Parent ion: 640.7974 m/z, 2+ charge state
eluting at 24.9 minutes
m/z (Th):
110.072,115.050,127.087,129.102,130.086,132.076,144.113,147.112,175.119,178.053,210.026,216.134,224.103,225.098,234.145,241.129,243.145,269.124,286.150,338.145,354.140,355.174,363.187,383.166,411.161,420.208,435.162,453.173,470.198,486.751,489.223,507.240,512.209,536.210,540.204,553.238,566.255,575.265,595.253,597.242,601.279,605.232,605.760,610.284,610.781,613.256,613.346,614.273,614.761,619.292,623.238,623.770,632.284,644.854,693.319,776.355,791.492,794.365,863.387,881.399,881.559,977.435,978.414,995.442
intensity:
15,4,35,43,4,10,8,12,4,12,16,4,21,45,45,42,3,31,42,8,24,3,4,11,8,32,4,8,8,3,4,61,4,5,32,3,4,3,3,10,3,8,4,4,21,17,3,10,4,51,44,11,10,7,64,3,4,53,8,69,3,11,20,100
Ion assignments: 147.112 = y1 +K | 234.145 = y2 +S | 363.187 = y3 +E | 420.208 = y4 +G | 507.240 = y5 +S | 693.319 = y6 +W | 794.365 = y7 +T | 881.399 = y8 +S | 995.442 = y9 +N | 115.050 = b2 +GG | 286.150 = b3 +K(carb) | 129.102 = y1-H2O | 130.086 = y1-NH3 | 216.134 = y2-H2O | 776.355 = y7-H2O | 863.387 = y8-H2O | 977.435 = y9-H2O | 978.414 = y9-NH3 | 575.265 = y10-NH3++ | 269.124 = b3-NH3 | 383.166 = b4-NH3 | 470.198 = b5-NH3 | 632.284 = p-NH3++
First choice: GGK(carb)NSTWSGESK
Confidence in the match: very likely
Mods: carbamylation on K3
Formula: C52H81N17O21
Error: +0.7 ppm
Explained intensity: 55%
Bond coverage: 10 of 11
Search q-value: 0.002
Protein: Nucleolin (NCL, P19338)
Position in protein: 475-486
Taxon: Homo sapiens
Neutral mass: 1279.580 Da

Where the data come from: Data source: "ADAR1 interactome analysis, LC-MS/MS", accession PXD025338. Organism of origin: Homo sapiens. Experimental condition: strain: HEK-293T; material: cells. The protease here was trypsin. Peptides were fragmented with HCD and the spectra were recorded on Q Exactive.